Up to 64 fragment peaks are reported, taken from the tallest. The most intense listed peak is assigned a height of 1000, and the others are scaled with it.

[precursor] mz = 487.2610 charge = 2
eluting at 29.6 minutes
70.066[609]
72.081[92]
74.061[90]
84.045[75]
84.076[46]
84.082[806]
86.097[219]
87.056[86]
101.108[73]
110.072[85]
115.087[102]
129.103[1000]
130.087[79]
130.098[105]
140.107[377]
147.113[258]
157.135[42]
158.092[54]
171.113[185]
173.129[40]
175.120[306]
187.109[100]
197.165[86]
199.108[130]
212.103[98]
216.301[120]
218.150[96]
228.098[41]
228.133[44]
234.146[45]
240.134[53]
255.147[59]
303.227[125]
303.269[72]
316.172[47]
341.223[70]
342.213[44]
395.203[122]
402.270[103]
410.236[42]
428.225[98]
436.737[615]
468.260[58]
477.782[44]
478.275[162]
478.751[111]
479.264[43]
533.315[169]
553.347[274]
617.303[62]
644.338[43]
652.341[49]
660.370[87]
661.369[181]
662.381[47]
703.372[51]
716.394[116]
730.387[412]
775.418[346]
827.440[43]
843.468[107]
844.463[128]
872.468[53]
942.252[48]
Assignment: TPNQMK(+56.03)AK (0.90)
PTMs: propionylation on K6 | Elemental formula: C41H72N12O13S | Calculated monoisotopic mass: 972.5063 Da | Precursor mass error: +1.2 ppm | Source protein: Serine/arginine-rich splicing factor 10 (SRSF10, O75494)
Fragment ions: {"147.113": "y1 +K", "218.150": "y2 +A", "402.270": "y3 +K(+56.03)", "533.315": "y4 +M", "661.369": "y5 +Q", "775.418": "y6 +N", "872.468": "y7 +P", "436.737": "y7^2+", "199.108": "b2 +TP", "129.103": "y1-H2O", "130.087": "y1-NH3", "644.338": "y5-NH3", "428.225": "y7-NH3^2+", "74.061": "a1", "171.113": "a2", "478.751": "parent-NH3^2+", "70.066": "imm(P)", "84.045": "imm(Q-NH3)", "84.082": "imm(K-NH3)", "87.056": "imm(N)", "101.108": "imm(K)"}

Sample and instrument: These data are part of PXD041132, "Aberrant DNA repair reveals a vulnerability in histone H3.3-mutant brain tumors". Material from Homo sapiens was analysed. Experimental condition: strain: U2OS; material: cells (histone gel bands from total extract). The digestion used trypsin. Setup: Q Exactive HF, HCD.